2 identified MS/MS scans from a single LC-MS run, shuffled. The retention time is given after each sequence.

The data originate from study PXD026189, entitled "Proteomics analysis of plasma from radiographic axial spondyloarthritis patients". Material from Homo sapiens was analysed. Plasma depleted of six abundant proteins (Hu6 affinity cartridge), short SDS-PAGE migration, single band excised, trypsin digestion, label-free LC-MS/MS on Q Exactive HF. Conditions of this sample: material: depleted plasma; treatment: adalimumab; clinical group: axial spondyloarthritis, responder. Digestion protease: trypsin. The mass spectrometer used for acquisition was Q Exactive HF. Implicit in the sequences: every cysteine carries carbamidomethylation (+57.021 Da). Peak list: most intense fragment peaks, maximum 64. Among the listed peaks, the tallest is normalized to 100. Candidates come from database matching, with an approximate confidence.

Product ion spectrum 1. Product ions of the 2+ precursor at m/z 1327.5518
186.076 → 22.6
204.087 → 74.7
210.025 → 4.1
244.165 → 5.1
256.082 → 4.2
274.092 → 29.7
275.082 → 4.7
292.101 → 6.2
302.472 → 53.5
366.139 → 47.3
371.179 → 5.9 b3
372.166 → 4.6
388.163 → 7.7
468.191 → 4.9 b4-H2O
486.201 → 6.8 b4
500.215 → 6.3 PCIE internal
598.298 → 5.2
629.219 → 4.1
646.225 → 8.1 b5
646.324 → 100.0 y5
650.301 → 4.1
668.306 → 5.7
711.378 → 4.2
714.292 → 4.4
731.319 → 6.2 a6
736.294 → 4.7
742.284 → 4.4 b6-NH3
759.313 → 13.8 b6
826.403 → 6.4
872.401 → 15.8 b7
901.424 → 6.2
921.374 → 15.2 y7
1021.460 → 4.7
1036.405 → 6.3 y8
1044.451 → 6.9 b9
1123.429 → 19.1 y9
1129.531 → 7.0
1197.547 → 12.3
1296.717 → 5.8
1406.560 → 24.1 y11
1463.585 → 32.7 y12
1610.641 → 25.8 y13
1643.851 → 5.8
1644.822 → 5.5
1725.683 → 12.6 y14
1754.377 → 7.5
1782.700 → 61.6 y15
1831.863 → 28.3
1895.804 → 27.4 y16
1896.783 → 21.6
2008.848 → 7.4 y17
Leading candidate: CPIN[Deamidated]CLLGDFGPWSDCDPCIEK
How sure: secure
Competing matches: nothing close
tR = 87.9 min

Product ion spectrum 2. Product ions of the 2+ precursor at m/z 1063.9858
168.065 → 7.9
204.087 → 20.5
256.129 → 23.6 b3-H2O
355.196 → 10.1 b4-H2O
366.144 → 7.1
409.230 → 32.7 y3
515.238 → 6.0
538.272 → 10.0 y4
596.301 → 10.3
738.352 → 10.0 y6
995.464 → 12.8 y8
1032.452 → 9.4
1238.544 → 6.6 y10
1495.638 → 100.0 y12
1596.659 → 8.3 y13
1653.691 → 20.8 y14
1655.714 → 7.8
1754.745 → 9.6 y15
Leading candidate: ATTVTGTPCQDWAAQ[Deamidated]EPHR
How sure: probable
Competing matches: nothing close
tR = 40.6 min